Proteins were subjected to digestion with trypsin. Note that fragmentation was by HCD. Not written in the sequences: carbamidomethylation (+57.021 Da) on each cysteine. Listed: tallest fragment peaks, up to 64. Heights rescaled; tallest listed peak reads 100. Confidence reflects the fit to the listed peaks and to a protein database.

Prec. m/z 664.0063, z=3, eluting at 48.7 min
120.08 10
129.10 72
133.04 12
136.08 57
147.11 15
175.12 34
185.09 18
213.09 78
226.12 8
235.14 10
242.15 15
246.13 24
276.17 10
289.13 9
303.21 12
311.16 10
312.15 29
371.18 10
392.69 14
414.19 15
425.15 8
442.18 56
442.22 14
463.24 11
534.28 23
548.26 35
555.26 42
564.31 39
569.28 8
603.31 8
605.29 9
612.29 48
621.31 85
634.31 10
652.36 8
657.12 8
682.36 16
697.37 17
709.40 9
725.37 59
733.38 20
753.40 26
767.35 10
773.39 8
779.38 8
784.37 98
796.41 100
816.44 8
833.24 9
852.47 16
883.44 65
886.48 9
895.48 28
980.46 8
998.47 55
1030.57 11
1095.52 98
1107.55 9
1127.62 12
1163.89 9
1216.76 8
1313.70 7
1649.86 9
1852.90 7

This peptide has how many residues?
A total of 18 residues.

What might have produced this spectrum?
[Carbamyl]-GFGHIGIAVPDVYSACKR
How sure: 99%

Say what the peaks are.
120.08 F immonium
133.04 C(cam) immonium
136.08 Y immonium
175.12 y1
185.09 PD-CO internal
213.09 PD internal
242.15 GIA internal
289.13 CK internal
303.21 y2
311.16 y5 2+
312.15 VPD internal
392.69 y6 2+
414.19 a4
442.18 b4
442.22 y7 2+
463.24 y3
534.28 y4
548.26 y9 2+
555.26 b5
603.31 y5-H2O
612.29 b6
621.31 y5
697.37 a7
725.37 b7
767.35 y6-NH3
784.37 y6
796.41 b8
883.44 y7
895.48 b9
980.46 y8-H2O
998.47 y8
1095.52 y9
1107.55 b11

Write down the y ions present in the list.
y1, y2, y3, y4, y5, y6, y7, y8 and y9.

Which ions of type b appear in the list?
b4, b5, b6, b7, b8, b9 and b11.